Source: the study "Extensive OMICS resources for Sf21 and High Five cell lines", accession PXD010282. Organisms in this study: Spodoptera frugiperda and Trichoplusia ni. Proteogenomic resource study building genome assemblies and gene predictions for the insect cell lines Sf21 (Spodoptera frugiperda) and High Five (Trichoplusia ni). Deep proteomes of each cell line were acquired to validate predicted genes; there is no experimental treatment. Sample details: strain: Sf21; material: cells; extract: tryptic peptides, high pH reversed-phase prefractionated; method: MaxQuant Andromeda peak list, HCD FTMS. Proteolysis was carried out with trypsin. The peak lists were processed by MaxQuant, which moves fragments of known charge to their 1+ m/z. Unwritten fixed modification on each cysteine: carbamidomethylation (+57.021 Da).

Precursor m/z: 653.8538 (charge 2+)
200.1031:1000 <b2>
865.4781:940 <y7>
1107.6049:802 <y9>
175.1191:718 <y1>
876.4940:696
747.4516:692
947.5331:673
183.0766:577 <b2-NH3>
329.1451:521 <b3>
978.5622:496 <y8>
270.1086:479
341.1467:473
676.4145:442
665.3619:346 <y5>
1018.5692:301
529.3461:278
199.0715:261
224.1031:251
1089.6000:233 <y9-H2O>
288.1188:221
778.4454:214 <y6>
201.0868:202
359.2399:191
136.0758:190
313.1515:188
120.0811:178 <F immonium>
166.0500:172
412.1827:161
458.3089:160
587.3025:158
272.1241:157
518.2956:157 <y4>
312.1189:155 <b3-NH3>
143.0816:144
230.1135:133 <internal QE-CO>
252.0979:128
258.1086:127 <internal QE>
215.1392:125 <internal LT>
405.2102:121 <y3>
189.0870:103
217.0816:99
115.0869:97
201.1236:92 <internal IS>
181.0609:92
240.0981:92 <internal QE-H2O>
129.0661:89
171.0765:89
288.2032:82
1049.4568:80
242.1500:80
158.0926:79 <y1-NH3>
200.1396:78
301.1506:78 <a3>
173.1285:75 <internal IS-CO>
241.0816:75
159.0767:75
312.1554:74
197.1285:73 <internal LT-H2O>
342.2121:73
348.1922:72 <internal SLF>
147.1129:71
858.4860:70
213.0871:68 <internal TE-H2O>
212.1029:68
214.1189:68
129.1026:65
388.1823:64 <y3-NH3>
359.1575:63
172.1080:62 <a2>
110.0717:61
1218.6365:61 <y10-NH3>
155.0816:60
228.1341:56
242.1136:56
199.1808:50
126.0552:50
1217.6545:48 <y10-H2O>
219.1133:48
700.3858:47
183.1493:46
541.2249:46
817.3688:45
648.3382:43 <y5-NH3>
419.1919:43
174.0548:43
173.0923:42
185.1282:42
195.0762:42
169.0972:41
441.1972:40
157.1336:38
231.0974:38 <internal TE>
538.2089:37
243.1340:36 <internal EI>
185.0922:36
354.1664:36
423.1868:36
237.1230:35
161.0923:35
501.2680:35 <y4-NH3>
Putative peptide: AQEISLFLTER 0.99
Mods: none
Formula: C58H95N15O19
Calculated monoisotopic mass: 1305.6929 Da
Cleavages seen: 8 of 10
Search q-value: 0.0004
Residues whose order the peaks leave open: A1-Q2, T9-E10